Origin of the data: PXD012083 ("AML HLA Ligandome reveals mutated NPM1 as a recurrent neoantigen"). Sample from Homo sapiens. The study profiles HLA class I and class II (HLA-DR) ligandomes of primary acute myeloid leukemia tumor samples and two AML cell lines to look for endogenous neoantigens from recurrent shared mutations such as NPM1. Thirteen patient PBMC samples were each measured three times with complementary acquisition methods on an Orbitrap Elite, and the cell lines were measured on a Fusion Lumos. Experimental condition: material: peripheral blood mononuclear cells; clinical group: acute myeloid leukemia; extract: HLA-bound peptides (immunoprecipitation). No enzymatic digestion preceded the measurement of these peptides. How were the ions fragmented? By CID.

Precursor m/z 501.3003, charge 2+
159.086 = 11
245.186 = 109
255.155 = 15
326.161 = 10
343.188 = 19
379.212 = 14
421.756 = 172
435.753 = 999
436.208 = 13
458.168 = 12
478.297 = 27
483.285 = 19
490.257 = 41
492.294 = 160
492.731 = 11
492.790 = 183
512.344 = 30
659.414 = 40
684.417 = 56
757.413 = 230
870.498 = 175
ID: WRFPGLLL
Probability correct: 0.99
Other candidates: n/a
Molecular formula: C51H76N12O9; Precursor mass error: +0.2 ppm; Intensity explained: 86%; Backbone bonds with an ion: 4 of 7; Source protein: Membrane cofactor protein (CD46, P15529); Position in protein: 14-21; Protein's organism: Homo sapiens
Labelled peaks:
159.086 = 11 [?]
245.186 = 109 [y2]
255.155 = 15 [?]
326.161 = 10 [b2-17]
343.188 = 19 [b2]
379.212 = 14 [b6^2+]
421.756 = 172 [?]
435.753 = 999 [b7^2+]
436.208 = 13 [?]
458.168 = 12 [?]
478.297 = 27 [?]
483.285 = 19 [?]
490.257 = 41 [b3]
492.294 = 160 [precursor-18^2+]
492.731 = 11 [?]
492.790 = 183 [precursor-17^2+]
512.344 = 30 [y5]
659.414 = 40 [y6]
684.417 = 56 [?]
757.413 = 230 [b6]
870.498 = 175 [b7]